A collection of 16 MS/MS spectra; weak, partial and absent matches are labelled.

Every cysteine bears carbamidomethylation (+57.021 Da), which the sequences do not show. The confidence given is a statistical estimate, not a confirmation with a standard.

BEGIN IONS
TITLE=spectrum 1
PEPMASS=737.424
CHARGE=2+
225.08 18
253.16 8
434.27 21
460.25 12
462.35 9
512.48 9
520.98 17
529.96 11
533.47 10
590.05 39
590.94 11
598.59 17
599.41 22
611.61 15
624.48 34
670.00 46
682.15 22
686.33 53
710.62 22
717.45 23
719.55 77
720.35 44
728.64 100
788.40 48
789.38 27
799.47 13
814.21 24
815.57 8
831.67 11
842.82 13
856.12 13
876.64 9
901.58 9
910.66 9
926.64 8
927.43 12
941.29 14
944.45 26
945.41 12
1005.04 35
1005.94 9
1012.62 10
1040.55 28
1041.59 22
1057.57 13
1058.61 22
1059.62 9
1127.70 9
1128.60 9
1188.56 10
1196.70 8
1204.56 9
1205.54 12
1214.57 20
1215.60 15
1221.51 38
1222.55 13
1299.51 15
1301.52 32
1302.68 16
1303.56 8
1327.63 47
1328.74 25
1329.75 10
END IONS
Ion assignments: {"y4": 434.27, "y8": 788.40, "y9 +R": 944.45, "y10 +N": 1058.61, "y10^2": 529.96, "y11 +Y": 1221.51, "b2 +(+26)-LL": 253.16, "b5 +YNR": 686.33, "b9": 1040.55, "b10 +S": 1127.70, "b11 +S": 1214.57, "b12 +L": 1327.63, "y9-NH3": 927.43, "y11-NH3": 1204.56, "a2": 225.08, "b9^2 or y10-H2O^2": 520.98, "parent-H2O^2": 728.64, "y8 13C": 789.38, "y9 13C": 945.41, "b9 13C": 1041.59, "y10 13C": 1059.62, "b11 13C": 1215.60, "y11 13C": 1222.55, "b12 13C": 1328.74}
Peptide call: (+26)-LLYNRPGTVSSLK (75%)

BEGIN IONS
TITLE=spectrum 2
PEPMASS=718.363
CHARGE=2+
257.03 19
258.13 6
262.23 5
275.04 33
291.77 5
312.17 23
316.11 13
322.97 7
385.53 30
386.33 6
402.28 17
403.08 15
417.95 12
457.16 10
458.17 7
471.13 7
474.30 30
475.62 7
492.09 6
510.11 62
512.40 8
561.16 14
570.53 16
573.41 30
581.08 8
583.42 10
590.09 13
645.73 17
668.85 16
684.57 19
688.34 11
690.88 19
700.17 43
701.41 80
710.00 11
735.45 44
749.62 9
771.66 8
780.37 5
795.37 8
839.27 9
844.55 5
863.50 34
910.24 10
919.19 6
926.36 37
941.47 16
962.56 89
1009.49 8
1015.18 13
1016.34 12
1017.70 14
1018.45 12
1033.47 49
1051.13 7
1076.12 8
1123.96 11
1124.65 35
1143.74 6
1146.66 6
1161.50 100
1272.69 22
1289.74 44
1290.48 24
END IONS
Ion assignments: {"y2 +QQ": 275.04, "y4 +AQ": 474.30, "y5 +V": 573.41, "y6 +Q": 701.41, "y8 +PQ": 926.36, "y10 +PT": 1124.65, "b3 +APE(me)": 312.17, "b7": 735.45, "b8 +Q": 863.50, "b9 +V": 962.56, "b10 +A": 1033.47, "b11 +Q": 1161.50, "b12 +Q": 1289.74, "y4-NH3": 457.16, "y9-H2O": 1009.49, "b11-H2O": 1143.74, "b12-NH3": 1272.69}
Peptide call: APE(me)PTPQQVAQQQ (85%)
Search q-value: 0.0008

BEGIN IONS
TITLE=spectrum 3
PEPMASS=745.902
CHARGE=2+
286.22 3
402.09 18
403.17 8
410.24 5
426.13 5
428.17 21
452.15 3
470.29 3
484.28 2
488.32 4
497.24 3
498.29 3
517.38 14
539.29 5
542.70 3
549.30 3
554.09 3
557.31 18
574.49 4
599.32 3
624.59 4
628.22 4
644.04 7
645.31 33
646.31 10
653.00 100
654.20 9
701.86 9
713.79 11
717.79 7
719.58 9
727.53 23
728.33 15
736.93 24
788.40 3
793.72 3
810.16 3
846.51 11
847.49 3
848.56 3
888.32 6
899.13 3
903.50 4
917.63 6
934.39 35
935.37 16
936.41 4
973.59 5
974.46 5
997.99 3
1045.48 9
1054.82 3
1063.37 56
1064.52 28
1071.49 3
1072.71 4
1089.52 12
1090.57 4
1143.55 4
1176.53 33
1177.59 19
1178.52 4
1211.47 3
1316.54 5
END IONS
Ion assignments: {"y3 +NIR": 402.09, "y4 +D": 517.38, "y5 +Q": 645.31, "y7 +W(kyn)V": 934.39, "y8 +E": 1063.37, "y9 +L": 1176.53, "y10^2 +K": 653.00, "b4": 428.17, "b5 +E": 557.31, "b7 +W(kyn)V": 846.51, "b8 +Q": 974.46, "b9 +D": 1089.52, "b11 +NI": 1316.54, "y5-NH3": 628.22, "y8-H2O": 1045.48, "b4-H2O": 410.24, "b5-H2O": 539.29, "b9-H2O": 1071.49, "parent-H2O^2": 736.93, "y5 13C": 646.31, "b7 13C": 847.49, "y7 13C": 935.37, "y8 13C": 1064.52, "b9 13C": 1090.57, "y9 13C": 1177.59}
Peptide call: SVKLEW(kyn)VQDNIR (90%)
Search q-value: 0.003

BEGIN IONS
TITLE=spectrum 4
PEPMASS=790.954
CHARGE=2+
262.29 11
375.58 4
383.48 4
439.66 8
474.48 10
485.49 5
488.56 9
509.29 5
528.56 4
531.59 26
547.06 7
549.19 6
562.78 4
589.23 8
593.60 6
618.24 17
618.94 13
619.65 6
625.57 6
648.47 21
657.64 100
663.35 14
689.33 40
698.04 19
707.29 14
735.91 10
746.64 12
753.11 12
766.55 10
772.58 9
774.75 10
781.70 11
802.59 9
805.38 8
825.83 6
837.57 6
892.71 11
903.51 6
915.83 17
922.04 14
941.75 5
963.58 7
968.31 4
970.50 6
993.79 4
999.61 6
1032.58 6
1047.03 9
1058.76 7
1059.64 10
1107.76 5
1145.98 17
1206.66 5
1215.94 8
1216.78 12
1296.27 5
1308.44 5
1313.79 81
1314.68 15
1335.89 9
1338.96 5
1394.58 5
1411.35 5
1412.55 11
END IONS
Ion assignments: {"y2 +SR": 262.29, "y3 +L": 375.58, "y4 +V": 474.48, "y5 +G": 531.59, "y6 +S": 618.24, "y7 +A": 689.33, "y8 +L": 802.59, "y9 +L": 915.83, "y10 +E(me)": 1058.76, "y11 +S": 1145.98, "y12 +A": 1216.78, "y13 +P": 1313.79, "y13^2": 657.64, "y14^2 +V": 707.29, "b9": 892.71, "b10 +A": 963.58, "b12 +SG": 1107.76, "b13 +V": 1206.66, "y14-H2O^2": 698.04, "y15-H2O^2": 746.64, "b7-H2O": 648.47, "b11-H2O": 1032.58, "y13 13C": 1314.68}
Peptide call: APVPASE(me)LLASGVLSR (90%)
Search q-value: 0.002

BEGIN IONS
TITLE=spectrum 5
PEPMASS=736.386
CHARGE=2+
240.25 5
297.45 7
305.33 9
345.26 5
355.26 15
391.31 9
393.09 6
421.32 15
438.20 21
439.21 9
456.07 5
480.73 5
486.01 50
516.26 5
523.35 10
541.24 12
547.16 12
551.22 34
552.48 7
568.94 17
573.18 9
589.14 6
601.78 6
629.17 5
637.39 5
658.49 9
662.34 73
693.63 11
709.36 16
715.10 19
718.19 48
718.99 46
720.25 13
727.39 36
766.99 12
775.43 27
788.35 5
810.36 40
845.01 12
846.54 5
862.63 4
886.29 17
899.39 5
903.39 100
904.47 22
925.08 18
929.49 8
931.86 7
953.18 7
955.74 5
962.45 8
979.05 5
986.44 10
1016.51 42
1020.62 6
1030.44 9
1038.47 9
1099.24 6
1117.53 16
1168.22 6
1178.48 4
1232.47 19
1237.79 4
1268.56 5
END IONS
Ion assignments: {"y3 +TGK": 305.33, "y5 +LE": 547.16, "y6 +D": 662.34, "y7 +I": 775.43, "y8 +Q": 903.39, "y9 +I": 1016.51, "y10 +T": 1117.53, "y11 +D": 1232.47, "b2 +(+26)-VN": 240.25, "b3 +D": 355.26, "b4 +T": 456.07, "b7 +IQI": 810.36, "b9 +DL": 1038.47, "b11 +ET": 1268.56, "y8-NH3": 886.29, "b4-H2O": 438.20, "b5-H2O": 551.22, "b9-H2O": 1020.62, "a5": 541.24, "parent-H2O^2": 727.39, "y8 13C": 904.47}
Peptide call: (+26)-VNDTIQIDLETGK (90%)
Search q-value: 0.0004

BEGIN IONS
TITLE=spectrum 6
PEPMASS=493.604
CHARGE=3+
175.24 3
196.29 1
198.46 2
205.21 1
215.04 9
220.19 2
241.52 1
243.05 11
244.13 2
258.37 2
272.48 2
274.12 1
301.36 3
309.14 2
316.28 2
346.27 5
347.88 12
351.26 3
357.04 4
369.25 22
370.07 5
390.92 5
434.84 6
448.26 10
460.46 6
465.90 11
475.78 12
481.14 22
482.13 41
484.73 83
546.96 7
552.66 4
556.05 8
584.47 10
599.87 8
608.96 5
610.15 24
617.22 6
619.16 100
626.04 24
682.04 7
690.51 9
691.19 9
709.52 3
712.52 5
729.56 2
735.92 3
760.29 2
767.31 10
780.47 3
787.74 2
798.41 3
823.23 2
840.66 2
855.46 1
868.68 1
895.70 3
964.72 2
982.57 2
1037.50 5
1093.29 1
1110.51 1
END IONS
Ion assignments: {"y1 +R": 175.24, "y3 +PP": 369.25, "y5 +SQ": 584.47, "y6 +Q": 712.52, "y9 +PEV": 1037.50, "y11^2 +AK": 619.16, "y12^2 +E(me)": 690.51, "b2 +VE(me)": 243.05, "b7": 767.31, "b8^2 +Q": 448.26, "b9 +S": 982.57, "b10 +Q": 1110.51, "b10^2": 556.05, "y3-H2O": 351.26, "y6-H2O^2": 347.88, "b10-H2O^2": 546.96, "a2": 215.04, "y11-H2O^2 or y11-NH3^2": 610.15, "y3 13C": 370.07}
Peptide call: VE(me)AKPEVQSQPPR (85%)
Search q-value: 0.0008

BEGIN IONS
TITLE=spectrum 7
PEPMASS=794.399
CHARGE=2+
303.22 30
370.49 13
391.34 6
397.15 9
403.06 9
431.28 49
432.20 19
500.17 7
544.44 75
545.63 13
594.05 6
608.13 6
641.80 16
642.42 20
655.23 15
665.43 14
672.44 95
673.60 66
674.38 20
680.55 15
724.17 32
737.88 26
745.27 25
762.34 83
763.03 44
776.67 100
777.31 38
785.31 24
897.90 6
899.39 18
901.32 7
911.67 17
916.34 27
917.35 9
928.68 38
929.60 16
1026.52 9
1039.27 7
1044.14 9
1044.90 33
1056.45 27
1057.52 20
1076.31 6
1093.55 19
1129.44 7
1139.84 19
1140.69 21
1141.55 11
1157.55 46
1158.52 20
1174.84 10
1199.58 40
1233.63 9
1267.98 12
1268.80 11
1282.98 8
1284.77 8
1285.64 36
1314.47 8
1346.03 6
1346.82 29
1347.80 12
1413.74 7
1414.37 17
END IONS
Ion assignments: {"y2 +QR": 303.22, "y3 +Q": 431.28, "y4 +L": 544.44, "y5 +Q": 672.44, "y7 +QQ": 928.68, "y8 +Q": 1056.45, "y9 +E(me)": 1199.58, "y10 +M(ox)": 1346.82, "y11^2 +Q": 737.88, "b7": 916.34, "b9 +QL": 1157.55, "b10 +Q": 1285.64, "b11 +Q": 1413.74, "b5-H2O": 642.42, "b7-NH3": 899.39, "b8-H2O": 1026.52, "b9-NH3": 1140.69, "parent-H2O^2": 785.31, "y3 13C": 432.20, "y4 13C": 545.63, "b7 13C": 917.35, "y7 13C": 929.60, "y8 13C": 1057.52, "b9-NH3 13C": 1141.55, "b9 13C": 1158.52, "y10 13C": 1347.80}
Peptide call: LQM(ox)E(me)QQQQLQQR (90%)
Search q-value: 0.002

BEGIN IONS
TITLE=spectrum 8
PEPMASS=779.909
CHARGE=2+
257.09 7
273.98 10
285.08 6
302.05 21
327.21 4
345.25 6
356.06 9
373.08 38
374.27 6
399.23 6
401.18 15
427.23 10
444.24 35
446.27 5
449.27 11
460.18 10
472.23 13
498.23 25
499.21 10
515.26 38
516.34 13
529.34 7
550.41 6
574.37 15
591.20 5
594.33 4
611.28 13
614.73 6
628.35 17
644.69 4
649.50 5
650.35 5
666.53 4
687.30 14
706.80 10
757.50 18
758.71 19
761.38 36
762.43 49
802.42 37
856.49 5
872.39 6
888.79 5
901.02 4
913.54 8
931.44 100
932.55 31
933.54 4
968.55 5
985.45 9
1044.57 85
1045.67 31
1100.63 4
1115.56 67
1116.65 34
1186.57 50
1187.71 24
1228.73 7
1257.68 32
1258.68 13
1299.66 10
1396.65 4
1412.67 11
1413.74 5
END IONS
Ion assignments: {"y4": 460.18, "y5 +N": 574.37, "y6 +L": 687.30, "y7 +D": 802.42, "y8 +E": 931.44, "y9 +L": 1044.57, "y10 +A": 1115.56, "y11 +A": 1186.57, "y12 +A": 1257.68, "b2 +(+26)-QF": 302.05, "b3 +A": 373.08, "b4 +A": 444.24, "b5 +A": 515.26, "b6 +L": 628.35, "b7 +E": 757.50, "b8 +D": 872.39, "b9 +L": 985.45, "b11 +NE": 1228.73, "b12 +A": 1299.66, "b13 +I": 1412.67, "y8-H2O": 913.54, "b2-NH3": 285.08, "b3-NH3": 356.06, "b4-NH3": 427.23, "b5-NH3": 498.23, "b6-NH3": 611.28, "b9-NH3": 968.55, "a3": 345.25, "b3 13C": 374.27, "b5-NH3 13C": 499.21, "b5 13C": 516.34, "y8 13C": 932.55, "y9 13C": 1045.67, "y10 13C": 1116.65, "y11 13C": 1187.71, "y12 13C": 1258.68, "b13 13C": 1413.74}
Peptide call: (+26)-QFAAALEDLNEAIK (85%)
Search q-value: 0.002

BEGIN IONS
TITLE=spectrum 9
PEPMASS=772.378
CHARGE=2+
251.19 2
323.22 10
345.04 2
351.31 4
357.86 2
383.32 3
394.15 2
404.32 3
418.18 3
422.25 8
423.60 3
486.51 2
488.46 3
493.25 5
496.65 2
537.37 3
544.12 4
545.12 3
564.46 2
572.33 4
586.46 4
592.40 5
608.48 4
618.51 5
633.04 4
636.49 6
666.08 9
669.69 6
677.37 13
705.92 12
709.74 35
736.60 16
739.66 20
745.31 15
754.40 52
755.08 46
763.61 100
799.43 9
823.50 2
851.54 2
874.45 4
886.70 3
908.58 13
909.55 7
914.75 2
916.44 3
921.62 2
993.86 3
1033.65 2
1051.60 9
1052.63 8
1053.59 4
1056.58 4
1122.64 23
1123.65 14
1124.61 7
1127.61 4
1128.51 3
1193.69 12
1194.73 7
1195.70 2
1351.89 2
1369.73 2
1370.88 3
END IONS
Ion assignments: {"y4": 488.46, "y7 +GAE": 745.31, "y8 +Y": 908.58, "y9 +E(me)": 1051.60, "y10 +A": 1122.64, "y11 +A": 1193.69, "y12^2 +H": 666.08, "b4": 351.31, "b5 +A": 422.25, "b6 +A": 493.25, "b7 +E(me)": 636.49, "b8 +Y": 799.43, "b11 +GAE": 1056.58, "b12 +A": 1127.61, "y9-H2O": 1033.65, "b5-H2O": 404.32, "b7-H2O": 618.51, "a4": 323.22, "a7": 608.48, "parent-H2O^2": 763.61, "y10 13C": 1123.65, "b12 13C": 1128.51, "y11 13C": 1194.73}
Peptide call: VGGHAAE(me)YGAEALER (90%)
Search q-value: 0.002

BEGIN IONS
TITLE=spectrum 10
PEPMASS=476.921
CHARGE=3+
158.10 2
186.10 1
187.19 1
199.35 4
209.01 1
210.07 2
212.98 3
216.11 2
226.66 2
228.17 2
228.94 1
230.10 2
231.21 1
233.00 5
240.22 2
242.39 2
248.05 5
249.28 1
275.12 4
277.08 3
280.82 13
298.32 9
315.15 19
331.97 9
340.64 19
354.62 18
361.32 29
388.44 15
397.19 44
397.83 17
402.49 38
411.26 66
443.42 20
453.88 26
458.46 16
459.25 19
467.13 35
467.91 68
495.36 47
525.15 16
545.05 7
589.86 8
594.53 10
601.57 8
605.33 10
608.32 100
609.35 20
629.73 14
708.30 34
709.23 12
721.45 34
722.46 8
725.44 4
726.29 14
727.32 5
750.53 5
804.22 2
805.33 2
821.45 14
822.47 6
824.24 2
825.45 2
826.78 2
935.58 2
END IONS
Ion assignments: {"y4": 495.36, "y4^2": 248.05, "y5 +L": 608.32, "y6 +L": 721.45, "y6^2": 361.32, "b4": 467.13, "b5^2 +Q": 298.32, "b6 +L": 708.30, "b6^2": 354.62, "b7 +L": 821.45, "b7^2": 411.26, "b8^2 +L": 467.91, "b9^2 +N": 525.15, "b7-H2O^2": 402.49, "y5 13C": 609.35, "b6 13C": 709.23, "y6 13C": 722.46, "b7 13C": 822.47}
Peptide call: AE(me)HDQLLLNYAK (75%) or AEHD(me)QLLLNYAK (10%)
The doubt is over which residue is modified.

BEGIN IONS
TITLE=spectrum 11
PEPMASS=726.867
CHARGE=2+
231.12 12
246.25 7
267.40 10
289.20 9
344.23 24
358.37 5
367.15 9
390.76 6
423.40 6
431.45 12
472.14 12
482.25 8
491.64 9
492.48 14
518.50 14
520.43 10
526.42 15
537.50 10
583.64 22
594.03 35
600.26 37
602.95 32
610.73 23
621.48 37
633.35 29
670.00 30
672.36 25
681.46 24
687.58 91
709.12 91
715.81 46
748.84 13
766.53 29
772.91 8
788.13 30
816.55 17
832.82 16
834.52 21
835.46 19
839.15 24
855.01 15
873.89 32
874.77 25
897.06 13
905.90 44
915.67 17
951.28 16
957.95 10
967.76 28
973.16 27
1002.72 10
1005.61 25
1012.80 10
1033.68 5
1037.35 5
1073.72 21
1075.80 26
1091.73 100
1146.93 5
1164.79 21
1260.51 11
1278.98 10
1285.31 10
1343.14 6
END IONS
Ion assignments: {"y2 +NR": 289.20, "y6": 687.58, "y8 +WW(diox)": 1091.73, "y9^2 +L": 602.95, "b5": 766.53, "b9": 1164.79, "y8-H2O": 1073.72, "y9-H2O^2": 594.03, "b8-H2O": 1033.68, "a4": 520.43}
Peptide call: FTLWW(diox)SPTINR (70%) or FTLW(diox)WSPTINR (20%)
The doubt is over which residue is modified.

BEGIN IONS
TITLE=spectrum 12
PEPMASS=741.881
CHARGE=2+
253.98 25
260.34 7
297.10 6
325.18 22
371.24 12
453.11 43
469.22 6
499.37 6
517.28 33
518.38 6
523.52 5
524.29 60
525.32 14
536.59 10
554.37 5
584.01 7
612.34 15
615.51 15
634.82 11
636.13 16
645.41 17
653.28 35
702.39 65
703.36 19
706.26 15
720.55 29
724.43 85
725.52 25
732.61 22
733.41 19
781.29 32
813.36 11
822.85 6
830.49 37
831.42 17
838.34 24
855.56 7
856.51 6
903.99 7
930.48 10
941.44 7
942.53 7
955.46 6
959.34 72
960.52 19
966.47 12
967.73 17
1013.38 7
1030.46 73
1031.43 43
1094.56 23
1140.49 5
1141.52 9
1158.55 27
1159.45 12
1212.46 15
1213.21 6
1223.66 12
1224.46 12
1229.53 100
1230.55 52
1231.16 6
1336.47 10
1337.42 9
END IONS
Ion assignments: {"y2 +LK": 260.34, "y4 +QE": 517.28, "y5 +Q": 645.41, "y6 +G": 702.39, "y7 +Q": 830.49, "y8 +E": 959.34, "y9 +A": 1030.46, "y10 +Q": 1158.55, "y11 +A": 1229.53, "y11^2": 615.51, "b2 +(+26)-VQ": 253.98, "b3 +A": 325.18, "b4 +Q": 453.11, "b5 +A": 524.29, "b6 +E": 653.28, "b7 +Q": 781.29, "b8 +G": 838.34, "b9 +Q": 966.47, "b10 +Q": 1094.56, "b11 +E": 1223.66, "b12 +L": 1336.47, "y3-H2O": 371.24, "y4-H2O": 499.37, "y7-NH3": 813.36, "y8-H2O": 941.44, "y8-NH3": 942.53, "y9-NH3": 1013.38, "y10-H2O": 1140.49, "y10-NH3": 1141.52, "y11-NH3": 1212.46, "a3": 297.10, "y4 13C": 518.38, "b5 13C": 525.32, "y6 13C": 703.36, "y7 13C": 831.42, "y8 13C": 960.52, "y9 13C": 1031.43, "y10 13C": 1159.45, "y11 13C": 1230.55, "b12 13C": 1337.42}
Peptide call: (+26)-VQAQAEQGQQELK (90%)
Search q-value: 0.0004

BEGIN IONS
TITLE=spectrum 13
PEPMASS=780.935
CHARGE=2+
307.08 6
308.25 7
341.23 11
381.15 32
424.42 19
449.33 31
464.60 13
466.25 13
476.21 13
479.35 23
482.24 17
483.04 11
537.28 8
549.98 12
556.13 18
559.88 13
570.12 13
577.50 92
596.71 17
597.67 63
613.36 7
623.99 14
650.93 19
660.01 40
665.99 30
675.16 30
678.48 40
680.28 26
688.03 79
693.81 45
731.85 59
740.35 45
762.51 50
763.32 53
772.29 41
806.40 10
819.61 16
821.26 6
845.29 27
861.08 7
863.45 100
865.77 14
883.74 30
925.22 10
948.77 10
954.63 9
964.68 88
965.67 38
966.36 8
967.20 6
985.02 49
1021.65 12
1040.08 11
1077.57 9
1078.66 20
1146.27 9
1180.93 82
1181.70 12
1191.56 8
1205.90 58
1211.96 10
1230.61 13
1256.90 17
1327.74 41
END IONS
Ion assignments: {"y3 +FSK": 381.15, "y5 +PV": 577.50, "y6 +T": 678.48, "y7 +Q": 806.40, "y8 +G": 863.45, "y9 +T": 964.68, "y10 +L": 1077.57, "y11 +Q": 1205.90, "y12^2 +E(me)": 675.16, "y13^2 +L": 731.85, "b5": 597.67, "b8 +TGQ": 883.74, "b11 +TPV": 1180.93, "b12 +F": 1327.74, "b4-H2O": 466.25, "b8-H2O": 865.77, "parent-H2O^2": 772.29, "y9 13C": 965.67}
Peptide call: VLE(me)QLTGQTPVFSK (90%)
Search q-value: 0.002

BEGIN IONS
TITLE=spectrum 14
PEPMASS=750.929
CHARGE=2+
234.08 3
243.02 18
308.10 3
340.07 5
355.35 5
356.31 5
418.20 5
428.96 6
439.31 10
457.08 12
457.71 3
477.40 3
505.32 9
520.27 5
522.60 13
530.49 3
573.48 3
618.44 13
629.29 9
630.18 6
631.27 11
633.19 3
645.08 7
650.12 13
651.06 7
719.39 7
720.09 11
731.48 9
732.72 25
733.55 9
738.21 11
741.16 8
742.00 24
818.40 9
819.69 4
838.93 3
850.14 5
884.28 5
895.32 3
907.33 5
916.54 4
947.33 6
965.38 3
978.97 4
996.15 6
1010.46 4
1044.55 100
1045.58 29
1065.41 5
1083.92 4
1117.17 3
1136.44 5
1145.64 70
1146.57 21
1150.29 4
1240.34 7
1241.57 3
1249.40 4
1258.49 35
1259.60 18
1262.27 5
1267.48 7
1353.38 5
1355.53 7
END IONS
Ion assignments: {"y2 +SK": 234.08, "y4 +AL": 418.20, "y5 +S": 505.32, "y6 +L": 618.44, "y7 +I": 731.48, "y8 +S": 818.40, "y9 +E": 947.33, "y10 +P": 1044.55, "y10^2": 522.60, "y11 +T": 1145.64, "y11^2": 573.48, "y12 +I": 1258.49, "b2 +VE(me)": 243.02, "b3 +I": 356.31, "b4 +T": 457.08, "b12": 1267.48, "b4-H2O": 439.31, "b10-H2O": 1065.41, "b11-H2O": 1136.44, "parent-H2O^2": 742.00, "y10 13C": 1045.58, "y11 13C": 1146.57, "y12 13C": 1259.60}
Peptide call: VE(me)ITPESILSALSK (90%)
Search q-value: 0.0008

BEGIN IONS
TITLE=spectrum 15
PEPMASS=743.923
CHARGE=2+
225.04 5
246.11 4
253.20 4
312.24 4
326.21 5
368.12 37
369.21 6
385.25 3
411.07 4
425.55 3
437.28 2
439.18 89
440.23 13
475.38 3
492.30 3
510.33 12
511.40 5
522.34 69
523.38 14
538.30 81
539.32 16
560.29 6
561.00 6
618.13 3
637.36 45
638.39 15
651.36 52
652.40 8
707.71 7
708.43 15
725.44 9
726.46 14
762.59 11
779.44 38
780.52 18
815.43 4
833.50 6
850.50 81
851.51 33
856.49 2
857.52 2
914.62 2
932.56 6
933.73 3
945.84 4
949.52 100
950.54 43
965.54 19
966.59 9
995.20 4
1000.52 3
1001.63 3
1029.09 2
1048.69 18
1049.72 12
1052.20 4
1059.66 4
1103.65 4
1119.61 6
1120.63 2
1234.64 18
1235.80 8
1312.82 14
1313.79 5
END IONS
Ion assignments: {"y2 +HR": 312.24, "y4 +PL": 522.34, "y5 +E": 651.36, "y6 +Q": 779.44, "y7 +A": 850.50, "y8 +V": 949.52, "y8^2": 475.38, "y9 +V": 1048.69, "y10 +A": 1119.61, "y10^2": 560.29, "y11 +D": 1234.64, "b2 +(+26)-IL": 253.20, "b3 +D": 368.12, "b4 +A": 439.18, "b5 +V": 538.30, "b6 +V": 637.36, "b7 +A": 708.43, "b9 +QE": 965.54, "b12 +PLH": 1312.82, "y7-NH3": 833.50, "y8-NH3": 932.56, "a5": 510.33, "b3 13C": 369.21, "b4 13C": 440.23, "y4 13C": 523.38, "b5 13C": 539.32, "b6 13C": 638.39, "y5 13C": 652.40, "y6 13C": 780.52, "y7 13C": 851.51, "y8-NH3 13C": 933.73, "y8 13C": 950.54, "b9 13C": 966.59, "y9 13C": 1049.72, "y10 13C": 1120.63, "y11 13C": 1235.80, "b12 13C": 1313.79}
Peptide call: (+26)-ILDAVVAQEPLHR (90%)
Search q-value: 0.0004

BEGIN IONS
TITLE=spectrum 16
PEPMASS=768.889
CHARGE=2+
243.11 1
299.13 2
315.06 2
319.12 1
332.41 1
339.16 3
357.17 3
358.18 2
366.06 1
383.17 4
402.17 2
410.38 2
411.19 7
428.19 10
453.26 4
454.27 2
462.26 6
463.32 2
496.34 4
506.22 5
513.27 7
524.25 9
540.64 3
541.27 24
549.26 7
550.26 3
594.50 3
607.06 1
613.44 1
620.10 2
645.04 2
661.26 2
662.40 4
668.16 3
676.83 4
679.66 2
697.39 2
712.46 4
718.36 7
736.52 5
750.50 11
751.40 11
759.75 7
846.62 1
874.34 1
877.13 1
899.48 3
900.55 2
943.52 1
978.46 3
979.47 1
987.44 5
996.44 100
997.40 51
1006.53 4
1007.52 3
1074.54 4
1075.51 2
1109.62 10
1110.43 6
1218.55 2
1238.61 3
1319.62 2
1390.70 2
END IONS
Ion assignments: {"y5": 594.50, "y7 +DW(kyn)": 899.48, "y8 +P": 996.44, "y9 +L": 1109.62, "y10 +E": 1238.61, "y11^2 +N": 676.83, "y12^2 +A": 712.46, "b3 +LAN": 299.13, "b4 +E": 428.19, "b5 +L": 541.27, "b10": 1218.55, "b11 +T": 1319.62, "y8-H2O": 978.46, "b4-NH3": 411.19, "b5-NH3": 524.25, "b7-NH3": 736.52, "a5": 513.27, "y7 13C": 900.55, "y8 13C": 997.40, "y9 13C": 1110.43}
Peptide call: LANELPDW(kyn)FQTAK (90%)
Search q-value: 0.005

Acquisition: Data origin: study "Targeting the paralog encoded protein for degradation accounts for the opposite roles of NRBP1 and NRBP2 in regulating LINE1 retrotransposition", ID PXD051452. The sample was taken from Homo sapiens. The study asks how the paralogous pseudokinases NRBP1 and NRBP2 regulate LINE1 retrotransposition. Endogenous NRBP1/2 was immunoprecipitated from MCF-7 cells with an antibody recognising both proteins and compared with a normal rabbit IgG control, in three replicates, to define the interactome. enzyme=trypsin. Fragment masses are of low resolution, good to about 0.5 m/z.